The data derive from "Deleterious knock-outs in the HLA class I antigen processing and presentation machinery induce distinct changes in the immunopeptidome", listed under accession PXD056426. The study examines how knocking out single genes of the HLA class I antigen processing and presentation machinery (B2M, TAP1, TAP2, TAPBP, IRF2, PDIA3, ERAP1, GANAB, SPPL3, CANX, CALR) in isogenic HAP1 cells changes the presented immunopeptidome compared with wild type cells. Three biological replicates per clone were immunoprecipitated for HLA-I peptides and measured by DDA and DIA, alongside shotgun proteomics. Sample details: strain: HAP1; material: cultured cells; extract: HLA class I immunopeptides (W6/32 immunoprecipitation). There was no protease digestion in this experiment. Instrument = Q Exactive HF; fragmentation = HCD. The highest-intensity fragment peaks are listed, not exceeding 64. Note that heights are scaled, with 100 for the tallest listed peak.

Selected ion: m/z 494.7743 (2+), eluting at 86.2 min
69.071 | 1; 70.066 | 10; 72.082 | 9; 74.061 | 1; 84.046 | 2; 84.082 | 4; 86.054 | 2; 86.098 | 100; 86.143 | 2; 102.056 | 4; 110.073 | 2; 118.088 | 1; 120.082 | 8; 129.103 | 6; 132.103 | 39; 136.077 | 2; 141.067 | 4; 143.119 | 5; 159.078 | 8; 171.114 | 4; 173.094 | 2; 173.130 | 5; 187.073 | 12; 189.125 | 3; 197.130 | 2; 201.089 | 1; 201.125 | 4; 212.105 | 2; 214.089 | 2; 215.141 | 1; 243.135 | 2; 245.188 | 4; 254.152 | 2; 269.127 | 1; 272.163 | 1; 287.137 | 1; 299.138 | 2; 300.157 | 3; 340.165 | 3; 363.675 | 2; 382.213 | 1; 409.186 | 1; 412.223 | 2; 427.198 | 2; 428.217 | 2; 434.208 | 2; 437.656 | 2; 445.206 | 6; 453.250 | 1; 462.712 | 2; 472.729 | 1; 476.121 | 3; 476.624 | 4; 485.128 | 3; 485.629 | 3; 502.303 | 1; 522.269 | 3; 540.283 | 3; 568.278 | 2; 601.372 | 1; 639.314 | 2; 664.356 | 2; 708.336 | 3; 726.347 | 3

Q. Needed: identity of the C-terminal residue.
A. That is leucine or isoleucine (L/I).

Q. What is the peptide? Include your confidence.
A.
1. GELGAGTASIL (99%)

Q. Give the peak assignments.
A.
y1 +L 132.103
y2 +I 245.188
b2 +GE 187.073
b3 +L 300.157
b5 +GA 428.217
b7-H2O 568.278
b8-H2O 639.314
b9-H2O 726.347
a2 159.078
a3 272.163
LG-CO internal 143.119
LG internal 171.114
TA internal 173.094
SI-CO internal 173.130
SI internal 201.125
EL-CO internal 215.141
EL internal 243.135
GAGT internal 287.137
imm T 74.061
imm E-H2O 84.046
imm L/I 86.098
imm E 102.056

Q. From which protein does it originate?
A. Neuralized-like protein 4 (NEURL4, Q96JN8), residues 1435 to 1445.